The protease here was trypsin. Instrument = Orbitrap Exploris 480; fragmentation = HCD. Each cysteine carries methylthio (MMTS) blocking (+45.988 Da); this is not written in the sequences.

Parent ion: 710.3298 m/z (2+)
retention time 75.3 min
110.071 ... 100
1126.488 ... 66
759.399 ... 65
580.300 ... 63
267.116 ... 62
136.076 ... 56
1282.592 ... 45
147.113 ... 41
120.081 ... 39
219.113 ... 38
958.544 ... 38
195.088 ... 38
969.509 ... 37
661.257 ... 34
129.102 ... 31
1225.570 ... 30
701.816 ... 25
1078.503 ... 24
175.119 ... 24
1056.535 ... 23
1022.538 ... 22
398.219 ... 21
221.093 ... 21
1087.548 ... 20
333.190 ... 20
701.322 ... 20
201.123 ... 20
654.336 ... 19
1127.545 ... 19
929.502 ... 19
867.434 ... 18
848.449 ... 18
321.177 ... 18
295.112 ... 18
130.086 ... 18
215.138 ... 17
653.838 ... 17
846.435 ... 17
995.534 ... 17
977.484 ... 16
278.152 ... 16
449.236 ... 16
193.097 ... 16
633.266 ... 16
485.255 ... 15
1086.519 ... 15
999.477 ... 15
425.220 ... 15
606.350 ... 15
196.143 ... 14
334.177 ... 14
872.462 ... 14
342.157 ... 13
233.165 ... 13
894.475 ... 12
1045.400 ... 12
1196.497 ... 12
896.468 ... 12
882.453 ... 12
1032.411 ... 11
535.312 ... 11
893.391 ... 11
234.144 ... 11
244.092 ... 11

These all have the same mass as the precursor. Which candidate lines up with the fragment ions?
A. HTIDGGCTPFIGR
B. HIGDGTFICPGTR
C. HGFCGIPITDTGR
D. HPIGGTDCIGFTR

Choose C, HGFCGIPITDTGR.

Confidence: almost certain
Fragment matches:
110.07	imm H
759.40	y7
1282.59	y12
120.08	imm F
195.09	b2
661.26	b6
1225.57	y11
701.82	precursor-NH3++
1078.50	y10
175.12	y1
333.19	y3
701.32	precursor-H2O++
929.50	y9
633.27	a6
342.16	b3
Probably co-isolated: IFHQQLEVFMK (2+, m/z 710.38): y1 147.11, y2 278.15, b3 398.22, y3 425.22, b5 654.34, y7 894.48, b7 896.47, b8 995.53, y8 1022.54